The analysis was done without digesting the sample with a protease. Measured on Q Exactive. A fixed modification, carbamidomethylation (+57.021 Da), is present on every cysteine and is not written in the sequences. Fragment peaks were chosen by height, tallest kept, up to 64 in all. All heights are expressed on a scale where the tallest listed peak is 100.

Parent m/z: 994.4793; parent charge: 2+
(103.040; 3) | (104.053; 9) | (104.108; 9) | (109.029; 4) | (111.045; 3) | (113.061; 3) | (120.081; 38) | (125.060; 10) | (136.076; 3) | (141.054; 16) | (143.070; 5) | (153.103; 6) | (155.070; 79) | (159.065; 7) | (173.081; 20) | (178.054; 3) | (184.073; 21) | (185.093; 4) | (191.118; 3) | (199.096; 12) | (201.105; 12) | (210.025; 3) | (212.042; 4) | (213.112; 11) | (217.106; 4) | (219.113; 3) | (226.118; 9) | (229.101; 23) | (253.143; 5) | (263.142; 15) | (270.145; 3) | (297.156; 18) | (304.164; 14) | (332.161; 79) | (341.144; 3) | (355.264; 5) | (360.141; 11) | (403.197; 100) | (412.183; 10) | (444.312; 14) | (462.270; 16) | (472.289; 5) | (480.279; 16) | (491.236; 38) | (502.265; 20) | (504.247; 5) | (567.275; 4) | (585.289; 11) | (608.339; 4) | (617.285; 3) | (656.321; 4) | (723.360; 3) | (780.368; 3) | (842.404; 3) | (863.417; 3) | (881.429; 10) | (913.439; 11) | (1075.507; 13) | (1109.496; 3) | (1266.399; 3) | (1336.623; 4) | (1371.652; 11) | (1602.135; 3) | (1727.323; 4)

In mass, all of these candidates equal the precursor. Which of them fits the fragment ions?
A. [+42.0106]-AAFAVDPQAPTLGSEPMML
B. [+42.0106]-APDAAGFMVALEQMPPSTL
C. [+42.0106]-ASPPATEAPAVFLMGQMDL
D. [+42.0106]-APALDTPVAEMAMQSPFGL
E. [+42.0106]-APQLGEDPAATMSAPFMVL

Best fit: A
Matched b and y fragment ions: 11 for A, 0 for B, 1 for C, 0 for D and 0 for E.

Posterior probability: 99%
Annotated peaks: 263.14 is y2; 491.24 is y4; 1075.51 is y10; 1371.65 is y13; 185.09 is b2; 332.16 is b3; 403.20 is b4; 502.27 is b5; 617.29 is b6; 842.40 is b8; 913.44 is b9; 304.16 is a3; 191.12 is internal AF-CO; 201.11 is internal PM-CO; 219.11 is internal AF; 226.12 is internal PQ; 229.10 is internal PM; 270.15 is internal APT; 297.16 is internal PQA; 341.14 is internal DPQ; 360.14 is internal PMM; 412.18 is internal DPQA; 585.29 is internal PTLGSE; 608.34 is internal PQAPTL; 104.05 is imm M; 120.08 is imm F